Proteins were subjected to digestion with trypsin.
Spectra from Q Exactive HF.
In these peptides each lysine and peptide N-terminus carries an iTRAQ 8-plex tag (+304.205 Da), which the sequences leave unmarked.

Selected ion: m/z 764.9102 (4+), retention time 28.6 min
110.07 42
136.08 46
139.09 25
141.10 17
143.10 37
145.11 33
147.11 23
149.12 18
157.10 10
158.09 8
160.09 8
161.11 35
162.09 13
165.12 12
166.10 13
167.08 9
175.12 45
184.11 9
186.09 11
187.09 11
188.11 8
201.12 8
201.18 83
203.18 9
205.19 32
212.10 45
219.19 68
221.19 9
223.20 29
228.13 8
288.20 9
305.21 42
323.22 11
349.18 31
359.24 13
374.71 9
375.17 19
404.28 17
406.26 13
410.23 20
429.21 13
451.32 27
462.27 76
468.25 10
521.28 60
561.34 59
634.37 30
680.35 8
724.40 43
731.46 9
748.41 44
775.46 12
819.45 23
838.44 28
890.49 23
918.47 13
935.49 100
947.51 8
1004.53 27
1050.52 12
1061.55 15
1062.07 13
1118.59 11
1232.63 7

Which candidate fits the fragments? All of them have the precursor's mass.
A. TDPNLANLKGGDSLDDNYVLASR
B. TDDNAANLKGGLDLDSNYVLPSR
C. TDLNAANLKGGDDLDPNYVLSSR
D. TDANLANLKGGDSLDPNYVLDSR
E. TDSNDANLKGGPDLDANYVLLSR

TDLNAANLKGGDDLDPNYVLSSR (C).

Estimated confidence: confident
Peak annotations: 136.08 immonium Y | 158.09 y1-NH3 | 175.12 y1 | 184.11 int PN-CO | 186.09 int NA | 201.12 int LS | 212.10 int PN | 228.13 int LN | 305.21 intact tag | 349.18 y3 | 375.17 int PNY | 406.26 b1 | 462.27 y4 | 468.25 y8(2+) | 521.28 b2 | 561.34 y5 | 634.37 b3 | 724.40 y6 | 748.41 b4 | 775.46 b9(2+) | 819.45 b5 | 838.44 y7 | 890.49 b6 | 918.47 y8-NH3 | 935.49 y8 | 947.51 b13(2+) | 1004.53 b7 | 1050.52 y9 | 1061.55 b15(2+)